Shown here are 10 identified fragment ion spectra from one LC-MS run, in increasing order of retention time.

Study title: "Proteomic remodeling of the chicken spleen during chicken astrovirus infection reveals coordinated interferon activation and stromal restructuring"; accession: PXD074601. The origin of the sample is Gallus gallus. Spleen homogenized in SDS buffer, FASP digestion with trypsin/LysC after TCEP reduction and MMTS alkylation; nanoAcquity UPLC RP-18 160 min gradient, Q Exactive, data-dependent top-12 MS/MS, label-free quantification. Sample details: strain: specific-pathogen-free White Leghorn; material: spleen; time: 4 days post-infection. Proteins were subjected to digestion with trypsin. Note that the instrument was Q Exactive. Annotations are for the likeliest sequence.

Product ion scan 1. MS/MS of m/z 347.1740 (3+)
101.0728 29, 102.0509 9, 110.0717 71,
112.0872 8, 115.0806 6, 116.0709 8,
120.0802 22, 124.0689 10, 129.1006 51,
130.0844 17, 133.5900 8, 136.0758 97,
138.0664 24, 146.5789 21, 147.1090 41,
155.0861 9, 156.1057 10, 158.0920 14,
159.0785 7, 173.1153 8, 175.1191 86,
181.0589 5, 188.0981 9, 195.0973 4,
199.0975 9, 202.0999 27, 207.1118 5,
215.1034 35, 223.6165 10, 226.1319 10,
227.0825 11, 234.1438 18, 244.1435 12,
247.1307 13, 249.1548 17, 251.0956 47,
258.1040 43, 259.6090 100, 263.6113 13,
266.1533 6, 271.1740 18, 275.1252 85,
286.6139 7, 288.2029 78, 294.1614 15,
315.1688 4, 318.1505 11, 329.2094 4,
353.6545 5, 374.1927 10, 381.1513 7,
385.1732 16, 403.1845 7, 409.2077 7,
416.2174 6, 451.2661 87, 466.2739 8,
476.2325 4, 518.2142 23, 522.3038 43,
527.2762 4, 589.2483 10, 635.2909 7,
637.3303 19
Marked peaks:
m/z 175.12: y1 +R
m/z 288.20: y2 +I
m/z 451.27: y3 +Y
m/z 522.30: y4 +A
m/z 637.33: y5 +D
m/z 275.13: b2 +HH
m/z 138.07: b2(2+)
m/z 403.18: b3 +Q
m/z 518.21: b4 +D
m/z 259.61: b4(2+)
m/z 589.25: b5 +A
m/z 158.09: y1-NH3
m/z 271.17: y2-NH3
m/z 374.19: y6-H2O(2+)
m/z 385.17: b3-H2O
m/z 251.10: b4-NH3(2+)
m/z 286.61: b5-NH3(2+)
m/z 247.13: a2
m/z 381.15: internal HQD
m/z 110.07: imm(H)
m/z 112.09: imm(R-NH3)
m/z 136.08: imm(Y)
What it could be: {"HHQDAYIR": 0.99}

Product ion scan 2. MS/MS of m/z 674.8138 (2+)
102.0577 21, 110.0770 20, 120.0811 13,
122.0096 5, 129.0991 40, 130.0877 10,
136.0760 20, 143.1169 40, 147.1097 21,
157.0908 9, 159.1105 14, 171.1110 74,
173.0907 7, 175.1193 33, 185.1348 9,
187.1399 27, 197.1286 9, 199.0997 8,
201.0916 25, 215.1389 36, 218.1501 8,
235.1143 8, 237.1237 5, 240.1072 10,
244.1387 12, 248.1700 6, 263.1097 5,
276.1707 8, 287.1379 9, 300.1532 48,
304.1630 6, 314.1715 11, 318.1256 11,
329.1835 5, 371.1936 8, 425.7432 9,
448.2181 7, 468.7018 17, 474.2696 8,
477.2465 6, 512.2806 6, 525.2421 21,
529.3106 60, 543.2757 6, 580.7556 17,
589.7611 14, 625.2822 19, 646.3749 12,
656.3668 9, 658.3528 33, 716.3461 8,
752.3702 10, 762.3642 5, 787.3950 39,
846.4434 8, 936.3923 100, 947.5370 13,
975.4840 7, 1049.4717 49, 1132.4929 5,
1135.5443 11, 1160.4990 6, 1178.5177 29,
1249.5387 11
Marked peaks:
m/z 175.12: y1 +R
m/z 304.16: y2 +E
m/z 529.31: y4 +PK
m/z 658.35: y5 +E
m/z 787.40: y6 +E
m/z 936.39: y7 +C[Methylthio]
m/z 468.70: y7(2+)
m/z 1049.47: y8 +L
m/z 525.24: y8(2+)
m/z 1178.52: y9 +E
m/z 589.76: y9(2+)
m/z 625.28: y10(2+) +A
m/z 171.11: b2 +VA
m/z 300.15: b3 +E
m/z 287.14: y2-NH3
m/z 512.28: y4-NH3
m/z 1160.50: y9-H2O
m/z 580.76: y9-H2O(2+)
m/z 143.12: a2
m/z 314.17: internal AEL
What it could be: {"VAELC[Methylthio]EEPKER": 0.99}

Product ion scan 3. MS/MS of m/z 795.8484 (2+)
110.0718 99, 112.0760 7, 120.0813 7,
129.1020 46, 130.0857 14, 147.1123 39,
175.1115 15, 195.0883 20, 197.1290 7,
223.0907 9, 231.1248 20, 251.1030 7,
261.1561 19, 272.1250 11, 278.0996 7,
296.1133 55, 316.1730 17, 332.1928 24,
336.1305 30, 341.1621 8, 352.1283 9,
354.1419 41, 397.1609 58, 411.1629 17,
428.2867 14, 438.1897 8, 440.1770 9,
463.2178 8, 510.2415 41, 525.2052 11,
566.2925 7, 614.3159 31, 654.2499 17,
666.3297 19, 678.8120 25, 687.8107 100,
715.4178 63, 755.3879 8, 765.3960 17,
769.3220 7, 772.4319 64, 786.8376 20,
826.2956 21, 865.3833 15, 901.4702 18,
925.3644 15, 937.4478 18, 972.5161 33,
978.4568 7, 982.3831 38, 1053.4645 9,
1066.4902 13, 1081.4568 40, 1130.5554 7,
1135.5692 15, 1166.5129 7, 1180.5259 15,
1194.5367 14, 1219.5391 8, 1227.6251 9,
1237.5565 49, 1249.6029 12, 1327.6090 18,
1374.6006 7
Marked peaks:
m/z 147.11: y1 +K
m/z 296.11: y2 +C[Methylthio]
m/z 397.16: y3 +T
m/z 510.24: y4 +L
m/z 666.33: y6 +GV
m/z 765.40: y7 +V
m/z 937.45: y9 +GD
m/z 1066.49: y10 +E
m/z 1180.53: y11 +N
m/z 1237.56: y12 +G
m/z 1374.60: y13 +H
m/z 687.81: y13(2+)
m/z 354.14: b3 +SEH
m/z 411.16: b4 +G
m/z 525.21: b5 +N
m/z 654.25: b6 +E
m/z 826.30: b8 +GD
m/z 925.36: b9 +V
m/z 982.38: b10 +G
m/z 1081.46: b11 +V
m/z 1194.54: b12 +L
m/z 129.10: y1-H2O
m/z 130.09: y1-NH3
m/z 278.10: y2-H2O
m/z 1219.54: y12-H2O
m/z 678.81: y13-H2O(2+)
m/z 336.13: b3-H2O
m/z 1053.46: a11
m/z 786.84: prec-H2O(2+)
m/z 195.09: internal HG
m/z 272.13: internal GDV
m/z 110.07: imm(H)
What it could be: {"SEHGNEGDVGVLTC[Methylthio]K": 0.99}

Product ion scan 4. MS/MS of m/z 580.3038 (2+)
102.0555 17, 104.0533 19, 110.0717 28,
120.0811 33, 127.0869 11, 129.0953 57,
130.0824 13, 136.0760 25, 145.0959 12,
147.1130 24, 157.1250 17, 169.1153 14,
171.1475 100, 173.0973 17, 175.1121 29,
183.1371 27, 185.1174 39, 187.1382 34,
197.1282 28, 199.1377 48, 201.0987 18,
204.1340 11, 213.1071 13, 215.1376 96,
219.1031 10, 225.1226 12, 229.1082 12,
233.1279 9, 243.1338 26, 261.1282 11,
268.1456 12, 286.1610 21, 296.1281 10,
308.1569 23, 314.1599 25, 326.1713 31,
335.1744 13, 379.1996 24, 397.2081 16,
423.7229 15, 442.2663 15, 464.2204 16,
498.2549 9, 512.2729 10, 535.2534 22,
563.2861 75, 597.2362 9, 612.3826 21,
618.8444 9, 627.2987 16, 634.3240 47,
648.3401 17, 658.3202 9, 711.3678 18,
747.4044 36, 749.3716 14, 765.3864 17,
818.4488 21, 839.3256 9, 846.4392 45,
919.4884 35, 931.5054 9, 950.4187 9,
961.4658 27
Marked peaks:
m/z 147.11: y1 +K
m/z 204.13: y2 +G
m/z 335.17: y3 +M
m/z 464.22: y4 +E
m/z 535.25: y5 +A
m/z 648.34: y6 +L
m/z 846.44: y8 +PT
m/z 423.72: y8(2+)
m/z 961.47: y9 +D
m/z 512.27: b5
m/z 171.15: a2
m/z 102.06: imm(E)
m/z 104.05: imm(M)
What it could be: {"VVDPTLAEMGK": 0.99}

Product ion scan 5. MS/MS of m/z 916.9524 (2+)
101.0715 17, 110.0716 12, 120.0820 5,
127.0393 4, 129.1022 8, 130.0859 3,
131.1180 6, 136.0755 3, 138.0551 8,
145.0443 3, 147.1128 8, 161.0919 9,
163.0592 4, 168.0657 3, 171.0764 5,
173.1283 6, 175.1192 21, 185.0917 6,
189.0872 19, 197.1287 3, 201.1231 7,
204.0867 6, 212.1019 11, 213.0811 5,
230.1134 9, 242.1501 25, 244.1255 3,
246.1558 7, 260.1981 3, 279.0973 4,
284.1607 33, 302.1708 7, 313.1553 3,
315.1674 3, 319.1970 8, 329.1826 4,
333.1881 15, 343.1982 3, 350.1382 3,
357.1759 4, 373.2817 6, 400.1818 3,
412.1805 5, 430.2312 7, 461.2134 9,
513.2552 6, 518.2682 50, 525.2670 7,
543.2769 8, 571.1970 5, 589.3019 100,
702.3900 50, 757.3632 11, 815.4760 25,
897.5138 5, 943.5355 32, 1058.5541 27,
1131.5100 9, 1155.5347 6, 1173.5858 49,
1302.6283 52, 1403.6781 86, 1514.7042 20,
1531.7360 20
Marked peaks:
m/z 175.12: y1 +R
m/z 246.16: y2 +A
m/z 333.19: y3 +S
m/z 518.27: y5 +GQ
m/z 589.30: y6 +A
m/z 702.39: y7 +I
m/z 815.48: y8 +L
m/z 943.54: y9 +Q
m/z 1058.55: y10 +D
m/z 1173.59: y11 +D
m/z 1302.63: y12 +E
m/z 1403.68: y13 +T
m/z 1531.74: y14 +Q
m/z 189.09: b2 +TS
m/z 302.17: b3 +I
m/z 430.23: b4 +Q
m/z 1131.51: b10
m/z 1514.70: y14-NH3
m/z 757.36: y14-H2O(2+)
m/z 171.08: b2-H2O
m/z 284.16: b3-H2O
m/z 161.09: a2
m/z 173.13: internal SI-CO
m/z 201.12: internal SI
m/z 212.10: internal QT-H2O
m/z 230.11: internal QT
m/z 242.15: internal IQ
m/z 329.18: internal SIQ
m/z 343.20: internal IQT
m/z 357.18: internal DQL
m/z 101.07: imm(Q)
What it could be: {"TSIQTEDDQLIAGQSAR": 0.99}

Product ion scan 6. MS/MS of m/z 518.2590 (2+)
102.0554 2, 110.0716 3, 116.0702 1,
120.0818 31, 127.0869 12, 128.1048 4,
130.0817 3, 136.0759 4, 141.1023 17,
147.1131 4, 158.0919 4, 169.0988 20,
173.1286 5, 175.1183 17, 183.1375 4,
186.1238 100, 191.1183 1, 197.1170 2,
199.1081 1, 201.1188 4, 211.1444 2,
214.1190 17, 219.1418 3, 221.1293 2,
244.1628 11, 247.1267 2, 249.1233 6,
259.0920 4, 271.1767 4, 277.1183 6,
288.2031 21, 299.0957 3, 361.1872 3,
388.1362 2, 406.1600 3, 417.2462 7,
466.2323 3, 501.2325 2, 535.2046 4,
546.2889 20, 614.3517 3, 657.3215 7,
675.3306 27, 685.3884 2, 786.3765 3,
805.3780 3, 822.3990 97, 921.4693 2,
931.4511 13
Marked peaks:
m/z 175.12: y1 +R
m/z 288.20: y2 +I
m/z 417.25: y3 +E
m/z 546.29: y4 +E
m/z 675.33: y5 +E
m/z 822.40: y6 +F
m/z 921.47: y7 +V
m/z 214.12: b2 +NV
m/z 361.19: b3 +F
m/z 158.09: y1-NH3
m/z 271.18: y2-NH3
m/z 657.32: y5-H2O
m/z 805.38: y6-NH3
m/z 186.12: a2
m/z 249.12: internal FE-CO
m/z 259.09: internal EE
m/z 277.12: internal FE
m/z 388.14: internal EEE
m/z 406.16: internal FEE
m/z 535.20: internal FEEE
m/z 102.06: imm(E)
m/z 120.08: imm(F)
What it could be: {"NVFEEEIR": 0.99}

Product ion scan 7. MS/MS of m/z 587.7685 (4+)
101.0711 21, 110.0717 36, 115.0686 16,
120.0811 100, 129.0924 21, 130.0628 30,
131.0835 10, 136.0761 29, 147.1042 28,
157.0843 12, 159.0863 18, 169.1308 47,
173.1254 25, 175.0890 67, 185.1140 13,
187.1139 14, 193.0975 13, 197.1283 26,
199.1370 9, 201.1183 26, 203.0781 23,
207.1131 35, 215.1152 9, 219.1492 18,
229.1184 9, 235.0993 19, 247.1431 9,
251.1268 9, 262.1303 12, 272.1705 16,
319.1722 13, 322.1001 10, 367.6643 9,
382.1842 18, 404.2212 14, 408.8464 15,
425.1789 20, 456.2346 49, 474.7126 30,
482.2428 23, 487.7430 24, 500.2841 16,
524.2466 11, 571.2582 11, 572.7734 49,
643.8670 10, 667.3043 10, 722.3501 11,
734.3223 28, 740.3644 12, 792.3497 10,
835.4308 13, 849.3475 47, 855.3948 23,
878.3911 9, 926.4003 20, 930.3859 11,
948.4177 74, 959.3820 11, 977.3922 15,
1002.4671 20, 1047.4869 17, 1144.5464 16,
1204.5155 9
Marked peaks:
m/z 319.17: y3 +GSR
m/z 456.23: y4 +H
m/z 571.26: y5 +D
m/z 734.32: y6 +Y
m/z 367.66: y6(2+)
m/z 849.35: y7 +D
m/z 425.18: y7(2+)
m/z 948.42: y8 +V
m/z 474.71: y8(2+)
m/z 1047.49: y9 +V
m/z 524.25: y9(2+)
m/z 1144.55: y10 +P
m/z 572.77: y10(2+)
m/z 382.18: y10(3+)
m/z 977.39: b9
m/z 1204.52: b11 +LN
m/z 959.38: b9-H2O
m/z 197.13: internal PV
m/z 110.07: imm(H)
m/z 120.08: imm(F)
m/z 136.08: imm(Y)
What it could be: {"DSFDDRGPSLNPVVDYDHGSR": 0.90}

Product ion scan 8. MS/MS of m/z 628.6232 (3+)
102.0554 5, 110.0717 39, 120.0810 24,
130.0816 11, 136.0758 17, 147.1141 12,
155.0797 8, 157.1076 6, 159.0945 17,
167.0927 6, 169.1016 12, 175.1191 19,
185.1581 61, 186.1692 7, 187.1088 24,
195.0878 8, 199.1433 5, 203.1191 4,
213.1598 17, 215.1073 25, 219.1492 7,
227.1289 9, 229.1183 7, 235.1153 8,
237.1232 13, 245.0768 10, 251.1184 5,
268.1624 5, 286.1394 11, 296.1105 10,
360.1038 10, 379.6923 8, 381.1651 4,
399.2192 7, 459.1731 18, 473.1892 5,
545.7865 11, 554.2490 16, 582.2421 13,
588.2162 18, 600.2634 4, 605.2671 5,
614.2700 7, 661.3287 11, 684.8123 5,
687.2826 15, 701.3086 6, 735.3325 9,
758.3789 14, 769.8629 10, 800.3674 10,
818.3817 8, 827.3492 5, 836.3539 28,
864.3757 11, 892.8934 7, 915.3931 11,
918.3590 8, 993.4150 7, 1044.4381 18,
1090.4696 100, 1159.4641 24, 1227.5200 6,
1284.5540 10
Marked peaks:
m/z 175.12: y1 +R
m/z 600.26: y4 +C[Methylthio]IY
m/z 701.31: y5 +T
m/z 864.38: y6 +Y
m/z 993.42: y7 +E
m/z 1090.47: y8 +P
m/z 1227.52: y9 +H
m/z 614.27: y9(2+)
m/z 1284.55: y10 +G
m/z 836.35: y13(2+) +SNW
m/z 892.89: y14(2+) +L
m/z 213.16: b2 +VL
m/z 157.11: y1-H2O
m/z 605.27: y9-H2O(2+)
m/z 827.35: y13-H2O(2+)
m/z 381.17: internal WGH
m/z 102.06: imm(E)
m/z 110.07: imm(H)
m/z 136.08: imm(Y)
m/z 159.09: imm(W)
What it could be: {"VLSNWGHPEYTC[Methylthio]IYR": 0.99}

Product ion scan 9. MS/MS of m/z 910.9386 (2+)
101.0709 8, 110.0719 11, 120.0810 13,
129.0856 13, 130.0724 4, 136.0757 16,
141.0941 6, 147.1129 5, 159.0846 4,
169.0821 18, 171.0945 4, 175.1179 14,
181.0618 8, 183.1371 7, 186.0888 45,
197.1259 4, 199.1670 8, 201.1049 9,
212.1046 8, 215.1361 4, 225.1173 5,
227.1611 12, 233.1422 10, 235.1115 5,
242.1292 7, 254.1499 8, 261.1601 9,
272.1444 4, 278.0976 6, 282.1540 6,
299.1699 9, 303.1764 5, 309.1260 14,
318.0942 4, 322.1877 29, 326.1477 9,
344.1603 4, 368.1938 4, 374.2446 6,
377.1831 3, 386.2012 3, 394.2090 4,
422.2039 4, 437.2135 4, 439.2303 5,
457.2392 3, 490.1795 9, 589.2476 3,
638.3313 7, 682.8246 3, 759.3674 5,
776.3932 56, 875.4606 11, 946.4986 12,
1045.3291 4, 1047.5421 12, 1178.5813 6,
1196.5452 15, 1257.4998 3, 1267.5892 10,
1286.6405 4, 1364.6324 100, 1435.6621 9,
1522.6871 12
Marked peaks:
m/z 175.12: y1 +R
m/z 322.19: y2 +F
m/z 437.21: y3 +D
m/z 776.39: y6 +PLE
m/z 875.46: y7 +V
m/z 946.50: y8 +A
m/z 1047.54: y9 +T
m/z 1196.55: y10 +C[Methylthio]
m/z 1267.59: y11 +A
m/z 1364.63: y12 +P
m/z 682.82: y12(2+)
m/z 1435.66: y13 +A
m/z 1522.69: y14 +S
m/z 186.09: b2 +GQ
m/z 299.17: b3 +L
m/z 386.20: b4 +S
m/z 457.24: b5 +A
m/z 759.37: y6-NH3
m/z 368.19: b4-H2O
m/z 439.23: b5-H2O
m/z 318.09: internal PAC[Methylthio]
m/z 490.18: internal PAC[Methylthio]TA
m/z 589.25: internal PAC[Methylthio]TAV
m/z 101.07: imm(Q)
m/z 120.08: imm(F)
What it could be: {"GQLSAPAC[Methylthio]TAVPLEDFR": 0.99}

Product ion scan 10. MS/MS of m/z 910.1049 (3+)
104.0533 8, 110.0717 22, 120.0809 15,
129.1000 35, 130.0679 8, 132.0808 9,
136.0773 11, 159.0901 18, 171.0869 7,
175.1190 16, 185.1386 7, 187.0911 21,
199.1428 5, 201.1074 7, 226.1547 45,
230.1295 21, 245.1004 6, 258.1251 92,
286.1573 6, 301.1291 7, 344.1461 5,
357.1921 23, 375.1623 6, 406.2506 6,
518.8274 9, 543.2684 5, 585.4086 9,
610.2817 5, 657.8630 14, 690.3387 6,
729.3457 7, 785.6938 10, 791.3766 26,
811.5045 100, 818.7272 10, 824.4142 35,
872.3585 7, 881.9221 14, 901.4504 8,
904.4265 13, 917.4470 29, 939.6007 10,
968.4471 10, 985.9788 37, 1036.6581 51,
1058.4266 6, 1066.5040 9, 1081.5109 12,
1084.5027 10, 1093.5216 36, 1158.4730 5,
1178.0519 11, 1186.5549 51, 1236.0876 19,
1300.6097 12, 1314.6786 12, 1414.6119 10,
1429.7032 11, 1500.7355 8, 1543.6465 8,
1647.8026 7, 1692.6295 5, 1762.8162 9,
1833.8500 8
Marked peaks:
m/z 175.12: y1 +R
m/z 585.41: y5
m/z 811.50: y7 +PE
m/z 406.25: y7(2+)
m/z 939.60: y8 +K
m/z 1036.66: y9 +P
m/z 518.83: y9(2+)
m/z 1314.68: y11 +EC[Methylthio]
m/z 1429.70: y12 +D
m/z 1500.74: y13 +A
m/z 1647.80: y14 +F
m/z 824.41: y14(2+)
m/z 1762.82: y15 +D
m/z 881.92: y15(2+)
m/z 917.45: y16(2+) +A
m/z 985.98: y17(2+) +H
m/z 1093.52: y19(2+) +NT
m/z 1186.55: y20(2+) +W
m/z 791.38: y20(3+)
m/z 1236.09: y21(2+) +V
m/z 258.13: b2 +AW
m/z 357.19: b3 +V
m/z 543.27: b4 +W
m/z 1414.61: b12
m/z 1543.65: b13 +E
m/z 1692.63: b14 +C[Methylthio]
m/z 1084.50: y19-H2O(2+)
m/z 1178.05: y20-NH3(2+)
m/z 230.13: a2
m/z 904.43: prec-NH3(3+)
m/z 226.15: internal PK
m/z 301.13: internal WN
m/z 110.07: imm(H)
m/z 120.08: imm(F)
m/z 159.09: imm(W)
What it could be: {"AWVWNTHADFADEC[Methylthio]PKPELLAIR": 0.99}